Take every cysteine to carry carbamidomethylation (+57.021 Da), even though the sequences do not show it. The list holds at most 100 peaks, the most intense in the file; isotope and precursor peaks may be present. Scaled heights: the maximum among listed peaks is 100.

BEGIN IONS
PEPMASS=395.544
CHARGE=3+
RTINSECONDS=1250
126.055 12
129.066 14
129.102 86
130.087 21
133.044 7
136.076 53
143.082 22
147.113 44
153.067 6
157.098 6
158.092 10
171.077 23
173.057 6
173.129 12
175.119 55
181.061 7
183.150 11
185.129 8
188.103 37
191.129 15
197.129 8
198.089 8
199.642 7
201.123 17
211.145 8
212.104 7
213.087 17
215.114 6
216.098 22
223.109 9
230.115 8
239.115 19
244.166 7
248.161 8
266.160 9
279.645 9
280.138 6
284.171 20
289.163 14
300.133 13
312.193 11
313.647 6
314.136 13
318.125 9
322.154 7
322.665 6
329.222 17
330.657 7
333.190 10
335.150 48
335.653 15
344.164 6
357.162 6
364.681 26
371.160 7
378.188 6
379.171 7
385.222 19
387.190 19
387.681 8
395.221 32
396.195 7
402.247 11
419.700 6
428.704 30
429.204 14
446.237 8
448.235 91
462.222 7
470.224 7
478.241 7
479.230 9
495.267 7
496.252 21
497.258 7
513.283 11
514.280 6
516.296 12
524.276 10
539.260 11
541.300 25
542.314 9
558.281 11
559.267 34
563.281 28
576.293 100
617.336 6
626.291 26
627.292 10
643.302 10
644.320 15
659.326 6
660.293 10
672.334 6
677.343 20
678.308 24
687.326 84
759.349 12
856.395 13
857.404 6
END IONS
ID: KVTPDMQTHK 0.99
PTMs: none | Molecular formula: C50H85N15O16S | Monoisotopic mass: 1183.6019 Da | Intensity explained: 26% | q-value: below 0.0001 | Precursor neutral mass: 1183.610 Da
Explained peaks:
m/z 129.102: y(1)-H2O
m/z 130.087: y(1)-NH3
m/z 147.113: y(1)
m/z 211.145: b(2)-NH3
m/z 266.160: y(2)-H2O
m/z 284.171: y(2)
m/z 312.193: b(3)-NH3
m/z 322.665: y(5)^2
m/z 329.222: b(3)
m/z 385.222: y(3)
m/z 419.700: y(7)-H2O^2
m/z 428.704: y(7)^2
m/z 429.204: y(7)^2 isotope
m/z 470.224: y(8)-H2O^2
m/z 479.230: y(8)^2
m/z 495.267: y(4)-H2O
m/z 496.252: y(4)-NH3
m/z 497.258: y(4)-NH3 isotope
m/z 513.283: y(4)
m/z 524.276: b(5)-NH3
m/z 541.300: b(5)
m/z 644.320: y(5)
m/z 672.334: b(6)
m/z 759.349: y(6)
m/z 856.395: y(7)
m/z 857.404: y(7) isotope

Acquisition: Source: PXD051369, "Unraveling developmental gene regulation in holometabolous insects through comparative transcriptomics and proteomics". In terms of species, the sample is from Bombyx mori. Sample details: material: whole animal; time: pupa, day 3 post-pupation; stage: pupa. The digest was prepared with trypsin. Acquisition: HCD on Orbitrap Exploris 480.